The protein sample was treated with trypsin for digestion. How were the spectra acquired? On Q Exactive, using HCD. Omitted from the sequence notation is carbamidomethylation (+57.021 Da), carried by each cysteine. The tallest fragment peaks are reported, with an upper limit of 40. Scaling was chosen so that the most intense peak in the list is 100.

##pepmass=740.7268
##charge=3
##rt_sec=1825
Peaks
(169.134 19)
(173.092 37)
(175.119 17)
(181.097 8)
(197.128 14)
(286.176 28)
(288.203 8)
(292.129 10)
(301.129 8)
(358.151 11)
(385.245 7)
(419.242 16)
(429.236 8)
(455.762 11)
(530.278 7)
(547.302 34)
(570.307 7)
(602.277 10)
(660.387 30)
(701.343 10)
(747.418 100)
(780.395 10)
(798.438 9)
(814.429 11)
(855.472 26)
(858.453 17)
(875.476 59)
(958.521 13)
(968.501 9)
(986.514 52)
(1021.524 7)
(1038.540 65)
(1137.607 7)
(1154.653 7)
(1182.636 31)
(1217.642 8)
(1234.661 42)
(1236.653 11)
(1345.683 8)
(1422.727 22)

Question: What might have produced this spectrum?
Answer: TALVLYHGMPVYQSLQMLR
Certainty: very high

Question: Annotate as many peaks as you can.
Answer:
175.119  y1
288.203  y2
419.242  y3
547.302  y4
660.387  y5
747.418  y6
875.476  y7
1038.540  y8
1137.607  y9
1234.661  y10
1422.727  y12
780.395  y13(2+)
173.092  b2
286.176  b3
385.245  b4
855.472  b8
986.514  b9
1182.636  b11
530.278  y4-17
858.453  y7-17
429.236  y7-18(2+)
1217.642  y10-17
968.501  b9-18
958.521  a9
169.134  int PV-28
197.128  int PV
292.129  int YQ
301.129  int YH
358.151  int YHG

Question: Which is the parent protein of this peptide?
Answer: Fasciclin-like arabinogalactan protein 2 (FLA2, Q9SU13, Arabidopsis thaliana), residues 250 to 268; the same sequence is also encoded elsewhere (other genes: 3).

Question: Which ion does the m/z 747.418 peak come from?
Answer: m/z 747.418 is labelled y6, which refers to the last 6 residues (SLQMLR), charge 1+.